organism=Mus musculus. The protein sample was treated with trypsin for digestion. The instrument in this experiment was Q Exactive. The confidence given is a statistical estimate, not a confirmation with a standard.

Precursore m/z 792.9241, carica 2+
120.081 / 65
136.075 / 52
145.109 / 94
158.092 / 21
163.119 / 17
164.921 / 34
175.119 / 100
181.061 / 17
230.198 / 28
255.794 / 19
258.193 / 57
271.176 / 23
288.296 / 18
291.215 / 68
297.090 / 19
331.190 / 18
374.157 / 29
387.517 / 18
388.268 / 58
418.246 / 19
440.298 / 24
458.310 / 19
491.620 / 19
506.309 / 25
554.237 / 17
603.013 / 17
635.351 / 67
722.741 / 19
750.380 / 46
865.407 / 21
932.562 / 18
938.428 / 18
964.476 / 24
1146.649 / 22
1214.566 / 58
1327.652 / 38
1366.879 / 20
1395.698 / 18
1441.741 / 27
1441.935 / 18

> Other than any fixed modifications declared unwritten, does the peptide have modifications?
Yes. Reportable: an iTRAQ 4-plex tag on the N-terminus.

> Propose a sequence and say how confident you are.
[iTRAQ4plex]-LLSYVDDEAFIR [99%]

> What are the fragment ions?
Imm-F = 120.08; Imm-Y = 136.08; cleaved tag = 145.11; y1-NH3 = 158.09; y1 = 175.12; a1 = 230.20; b1 = 258.19; y2-NH3 = 271.18; y3-NH3 = 418.25; b3-H2O = 440.30; b3 = 458.31; y4 = 506.31; y5 = 635.35; y6 = 750.38; y7 = 865.41; y8 = 964.48; y10 = 1214.57; y11 = 1327.65

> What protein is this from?
Glycogen phosphorylase, muscle form (Pygm, Q9WUB3), residues 522 to 533 (other genes whose proteins hold it: 1).

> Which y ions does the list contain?
y1, y4, y5, y6, y7, y8, y10 and y11.

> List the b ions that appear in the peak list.
b1 and b3.